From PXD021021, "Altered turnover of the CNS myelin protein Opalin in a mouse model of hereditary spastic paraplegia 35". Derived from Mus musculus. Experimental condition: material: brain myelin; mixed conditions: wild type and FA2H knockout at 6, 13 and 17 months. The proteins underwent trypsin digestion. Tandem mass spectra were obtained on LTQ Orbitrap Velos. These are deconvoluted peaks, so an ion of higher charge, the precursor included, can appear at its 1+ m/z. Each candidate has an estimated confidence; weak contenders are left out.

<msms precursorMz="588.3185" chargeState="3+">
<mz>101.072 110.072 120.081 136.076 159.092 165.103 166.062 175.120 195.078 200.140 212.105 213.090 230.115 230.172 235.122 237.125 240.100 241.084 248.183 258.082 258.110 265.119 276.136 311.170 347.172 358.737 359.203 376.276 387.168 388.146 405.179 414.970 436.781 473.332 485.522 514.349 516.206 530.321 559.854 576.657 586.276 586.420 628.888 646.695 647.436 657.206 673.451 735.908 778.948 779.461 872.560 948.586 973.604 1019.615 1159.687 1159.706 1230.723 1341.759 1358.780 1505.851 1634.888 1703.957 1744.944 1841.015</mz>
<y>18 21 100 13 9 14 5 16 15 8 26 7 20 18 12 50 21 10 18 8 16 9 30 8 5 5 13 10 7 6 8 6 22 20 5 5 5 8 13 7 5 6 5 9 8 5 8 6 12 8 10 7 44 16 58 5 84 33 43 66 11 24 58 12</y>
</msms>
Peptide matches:
- QEFQAWTGVK[TMT6plex]PSR (prob. 99%)
Mods: a TMT 6/10/11-plex tag on K10
Theoretical neutral mass: 1761.9365 Da
Backbone bonds with an ion: 10 of 12
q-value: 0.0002
Protein match: MAP6 domain-containing protein 1 (Map6d1, Q14BB9)
Residues: 128-140
Organism: Mus musculus
Identified fragments:
ion	m/z
a1	101.072
immonium F	120.081
immonium W	159.092
y1	175.120
a2	230.115
tag ion	230.172
b2-18	240.100
b2-17	241.084
b2	258.110
internal FQ	276.136
internal FQA	347.172
y4(2+)	358.737
y3	359.203
b3-18	387.168
b3	405.179
y6(2+)	436.781
b4-17	516.206
y6	872.560
y7	973.604
y8	1159.687
y9	1230.723
y10-17	1341.759
y10	1358.780
y11	1505.851
y12	1634.888